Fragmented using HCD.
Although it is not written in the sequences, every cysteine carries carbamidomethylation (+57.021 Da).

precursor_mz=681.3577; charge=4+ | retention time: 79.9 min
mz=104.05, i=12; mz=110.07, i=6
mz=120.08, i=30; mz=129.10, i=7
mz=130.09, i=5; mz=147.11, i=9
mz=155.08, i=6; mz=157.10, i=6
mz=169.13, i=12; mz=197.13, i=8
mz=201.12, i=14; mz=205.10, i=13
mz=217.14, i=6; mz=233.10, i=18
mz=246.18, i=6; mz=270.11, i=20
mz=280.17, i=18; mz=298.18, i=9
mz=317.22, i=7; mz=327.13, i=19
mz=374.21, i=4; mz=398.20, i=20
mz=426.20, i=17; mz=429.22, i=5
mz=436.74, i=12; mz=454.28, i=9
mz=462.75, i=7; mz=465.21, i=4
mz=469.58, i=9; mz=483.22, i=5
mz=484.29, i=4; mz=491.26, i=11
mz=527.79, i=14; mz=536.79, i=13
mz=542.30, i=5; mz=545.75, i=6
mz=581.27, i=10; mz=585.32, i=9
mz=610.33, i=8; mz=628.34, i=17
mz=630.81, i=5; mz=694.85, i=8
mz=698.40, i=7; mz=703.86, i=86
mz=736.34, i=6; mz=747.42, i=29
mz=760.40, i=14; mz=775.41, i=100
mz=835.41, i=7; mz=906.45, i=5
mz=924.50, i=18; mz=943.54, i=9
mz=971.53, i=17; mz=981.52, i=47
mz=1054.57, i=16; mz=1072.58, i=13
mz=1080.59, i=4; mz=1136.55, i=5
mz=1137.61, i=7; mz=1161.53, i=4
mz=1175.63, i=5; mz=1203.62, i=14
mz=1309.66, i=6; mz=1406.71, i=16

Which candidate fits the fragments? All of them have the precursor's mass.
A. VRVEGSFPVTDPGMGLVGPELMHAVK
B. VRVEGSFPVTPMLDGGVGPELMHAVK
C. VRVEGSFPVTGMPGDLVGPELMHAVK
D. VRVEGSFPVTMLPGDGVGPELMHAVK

Choice D, VRVEGSFPVTMLPGDGVGPELMHAVK. Compare the matched b and y ions: 19 for A, 21 for B, 19 for C and 25 for D.

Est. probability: 0.99
Fragment annotation: 147.11 y1, 246.18 y2, 317.22 y3, 454.28 y4, 585.32 y5, 698.40 y6, 924.50 y8, 462.75 y8 2+, 981.52 y9, 491.26 y9 2+, 1080.59 y10, 1137.61 y11, 1309.66 y13, 1406.71 y14, 703.86 y14 2+, 469.58 y14 3+, 760.40 y15 2+, 484.29 b4, 628.34 b6, 775.41 b7, 436.74 b8 2+, 971.53 b9, 1072.58 b10, 536.79 b10 2+, 1203.62 b11, 129.10 y1-H2O, 130.09 y1-NH3, 694.85 y14-H2O 2+, 610.33 b6-H2O, 1054.57 b10-H2O, 527.79 b10-H2O 2+, 747.42 a7, 943.54 a9, 1175.63 a11, 155.08 PG internal, 157.10 GV internal, 169.13 PV-CO internal, 197.13 PV internal, 201.12 VT internal, 205.10 TM-CO internal, 233.10 TM internal, 270.11 PGD internal, 280.17 PVT-H2O internal, 298.18 PVT internal, 327.13 PGDG internal, 426.20 PGDGV internal, 429.22 PVTM internal, 483.22 PGDGVG internal, 542.30 PVTML internal, 104.05 imm. M, 110.07 imm. H, 120.08 imm. F